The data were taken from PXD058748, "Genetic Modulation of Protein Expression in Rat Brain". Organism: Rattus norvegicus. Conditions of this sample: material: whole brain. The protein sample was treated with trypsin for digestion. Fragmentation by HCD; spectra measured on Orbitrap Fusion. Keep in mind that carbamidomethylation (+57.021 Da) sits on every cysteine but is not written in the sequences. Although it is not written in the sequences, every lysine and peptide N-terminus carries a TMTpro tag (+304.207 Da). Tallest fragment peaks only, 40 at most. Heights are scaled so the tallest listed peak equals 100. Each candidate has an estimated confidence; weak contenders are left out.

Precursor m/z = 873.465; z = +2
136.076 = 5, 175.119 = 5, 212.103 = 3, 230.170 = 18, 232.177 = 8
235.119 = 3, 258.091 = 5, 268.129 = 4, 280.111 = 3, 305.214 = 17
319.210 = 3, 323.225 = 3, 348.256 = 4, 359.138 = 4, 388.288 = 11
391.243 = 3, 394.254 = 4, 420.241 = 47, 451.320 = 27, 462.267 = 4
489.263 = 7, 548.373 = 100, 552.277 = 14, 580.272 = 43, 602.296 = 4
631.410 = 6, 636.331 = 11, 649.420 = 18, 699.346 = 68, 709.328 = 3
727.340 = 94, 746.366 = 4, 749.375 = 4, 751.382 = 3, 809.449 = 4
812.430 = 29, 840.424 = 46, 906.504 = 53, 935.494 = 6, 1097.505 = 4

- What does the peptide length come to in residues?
  The peptide has 9 residues.

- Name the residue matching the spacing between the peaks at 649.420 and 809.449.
  The distance between the peaks is 160.029, which fits the residue mass of cysteine (C) with carbamidomethylation, 160.031.

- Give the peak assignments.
  451.320 (y1 +K) | 548.373 (y2 +P) | 649.420 (y3 +T) | 809.449 (y4 +C) | 906.504 (y5 +P) | 420.241 (b1 +D) | 580.272 (b2 +C) | 727.340 (b3 +F) | 840.424 (b4 +I) | 1097.505 (b6 +PC) | 631.410 (y3-H2O) | 709.328 (b3-H2O) | 552.277 (a2) | 699.346 (a3) | 812.430 (a4) | 258.091 (PC internal) | 359.138 (PCT internal) | 305.214 (cleaved tag)

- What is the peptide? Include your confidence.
  DCFIPCTPK (prob. 99%)